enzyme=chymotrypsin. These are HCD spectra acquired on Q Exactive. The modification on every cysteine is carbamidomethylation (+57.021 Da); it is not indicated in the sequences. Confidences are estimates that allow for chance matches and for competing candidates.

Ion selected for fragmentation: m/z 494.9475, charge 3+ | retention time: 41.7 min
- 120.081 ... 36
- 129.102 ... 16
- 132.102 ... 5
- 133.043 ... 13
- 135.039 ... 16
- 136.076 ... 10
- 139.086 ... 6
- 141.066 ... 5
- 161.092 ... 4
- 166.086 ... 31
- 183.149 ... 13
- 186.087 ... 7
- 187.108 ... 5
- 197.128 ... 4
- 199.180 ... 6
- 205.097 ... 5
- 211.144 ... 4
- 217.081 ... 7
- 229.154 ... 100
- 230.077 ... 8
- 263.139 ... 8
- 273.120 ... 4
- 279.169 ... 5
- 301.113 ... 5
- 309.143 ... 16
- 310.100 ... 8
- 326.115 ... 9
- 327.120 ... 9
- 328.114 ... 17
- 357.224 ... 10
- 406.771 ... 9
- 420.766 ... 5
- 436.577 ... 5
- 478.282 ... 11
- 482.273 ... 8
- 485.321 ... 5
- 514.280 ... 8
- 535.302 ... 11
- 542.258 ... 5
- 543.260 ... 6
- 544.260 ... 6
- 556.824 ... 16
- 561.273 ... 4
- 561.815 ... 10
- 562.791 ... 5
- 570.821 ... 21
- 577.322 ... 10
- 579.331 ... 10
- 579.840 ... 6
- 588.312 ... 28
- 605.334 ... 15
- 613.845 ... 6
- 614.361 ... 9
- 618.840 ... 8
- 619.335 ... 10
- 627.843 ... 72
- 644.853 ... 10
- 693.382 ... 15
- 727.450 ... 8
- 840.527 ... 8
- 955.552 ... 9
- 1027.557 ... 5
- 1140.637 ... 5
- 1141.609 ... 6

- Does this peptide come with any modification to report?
  No, none to report.

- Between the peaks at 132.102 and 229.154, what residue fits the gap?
  The distance between the peaks is 97.052, which fits the residue mass of proline (P), 97.053.

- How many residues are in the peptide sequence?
  Length: 14 residues.

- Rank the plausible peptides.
  RTVKELLDGGANPL
Match probability: 99%

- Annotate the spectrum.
  132.102 = y1, 186.087 = internal AN, 211.144 = y2-18, 229.154 = y2, 230.077 = internal DGG, 301.113 = internal DGGA, 357.224 = b3, 420.766 = b7^2, 478.282 = b8^2, 485.321 = b4, 535.302 = b10^2, 561.815 = b11-18^2, 570.821 = b11^2, 614.361 = b5, 618.840 = b12-18^2, 619.335 = b12-17^2, 627.843 = b12^2, 727.450 = b6, 840.527 = b7, 955.552 = b8, 1140.637 = b11

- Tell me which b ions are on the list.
  b3, b4, b5, b6, b7, b8, b10, b11 and b12.